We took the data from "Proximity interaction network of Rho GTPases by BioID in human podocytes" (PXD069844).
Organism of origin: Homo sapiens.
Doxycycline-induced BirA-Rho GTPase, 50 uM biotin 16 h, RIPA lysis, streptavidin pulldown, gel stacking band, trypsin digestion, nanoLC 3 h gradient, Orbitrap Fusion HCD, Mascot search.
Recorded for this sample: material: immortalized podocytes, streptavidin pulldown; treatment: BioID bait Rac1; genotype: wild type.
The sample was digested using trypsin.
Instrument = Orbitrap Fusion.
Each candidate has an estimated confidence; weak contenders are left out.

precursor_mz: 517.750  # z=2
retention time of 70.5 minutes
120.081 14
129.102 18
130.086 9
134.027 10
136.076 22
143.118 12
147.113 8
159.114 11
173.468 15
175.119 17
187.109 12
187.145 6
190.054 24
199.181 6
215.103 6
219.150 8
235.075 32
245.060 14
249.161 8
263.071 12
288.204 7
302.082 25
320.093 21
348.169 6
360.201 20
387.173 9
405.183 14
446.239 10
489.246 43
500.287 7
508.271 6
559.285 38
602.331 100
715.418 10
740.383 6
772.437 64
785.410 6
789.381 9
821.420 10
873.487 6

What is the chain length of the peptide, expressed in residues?
9 amino acid residues.

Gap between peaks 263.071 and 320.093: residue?
The gap comes to 57.022. The residue that fits is glycine (G), residue mass 57.021.

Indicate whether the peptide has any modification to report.
Affirmative: carboxymethylation on C1.

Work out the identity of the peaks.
[(175.12, "y1 +R"), (360.20, "y3 +QG"), (489.25, "y4 +E"), (602.33, "y5 +L"), (715.42, "y6 +I"), (772.44, "y7 +G"), (873.49, "y8 +T"), (263.07, "b2 +C[+58.0055]T"), (320.09, "b3 +G"), (245.06, "b2-H2O"), (302.08, "b3-H2O"), (134.03, "a1"), (235.08, "a2")]

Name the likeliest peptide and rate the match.
C[+58.0055]TGILEQGR - confident, 99%

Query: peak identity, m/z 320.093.
At m/z 320.093: b3, corresponding to the first 3 residues (CTG), charge 1+.

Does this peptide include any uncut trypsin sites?
None.

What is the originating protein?
Cytospin-B (SPECC1, Q5M775), residues 470 to 478.